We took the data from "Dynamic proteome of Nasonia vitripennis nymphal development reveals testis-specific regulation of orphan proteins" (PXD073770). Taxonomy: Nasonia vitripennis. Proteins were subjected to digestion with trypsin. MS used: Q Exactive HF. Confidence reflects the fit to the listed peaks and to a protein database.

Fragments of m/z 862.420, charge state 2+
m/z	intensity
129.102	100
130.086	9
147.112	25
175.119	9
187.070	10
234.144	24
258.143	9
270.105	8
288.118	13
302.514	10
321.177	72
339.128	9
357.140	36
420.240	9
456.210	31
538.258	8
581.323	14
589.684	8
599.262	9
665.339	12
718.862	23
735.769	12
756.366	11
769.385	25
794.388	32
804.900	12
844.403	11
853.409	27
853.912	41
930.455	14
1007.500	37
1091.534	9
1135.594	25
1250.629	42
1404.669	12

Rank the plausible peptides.
1. DATSVDKNVESSAVSSK (99%)

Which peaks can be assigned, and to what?
147.112 = y1 | 234.144 = y2 | 321.177 = y3 | 420.240 = y4 | 665.339 = y7 | 794.388 = y8 | 1007.500 = y10 | 1135.594 = y11 | 1250.629 = y12 | 718.862 = y14^2 | 769.385 = y15^2 | 804.900 = y16^2 | 187.070 = b2 | 288.118 = b3 | 930.455 = b9 | 129.102 = y1-18 | 130.086 = y1-17 | 270.105 = b3-18 | 357.140 = b4-18 | 456.210 = b5-18 | 853.409 = p-18^2 | 853.912 = p-17^2 | 258.143 = int SAV

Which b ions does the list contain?
b2, b3 and b9.

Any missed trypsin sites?
The enzyme failed to cut after K7, giving a count of 1.

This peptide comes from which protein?
MOG interacting and ectopic P-granules protein 1 (A0A7M7H6R2), residues 119 to 135 (other genes whose proteins hold it: 13).

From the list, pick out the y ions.
y1, y2, y3, y4, y7, y8, y10, y11, y12, y14, y15 and y16.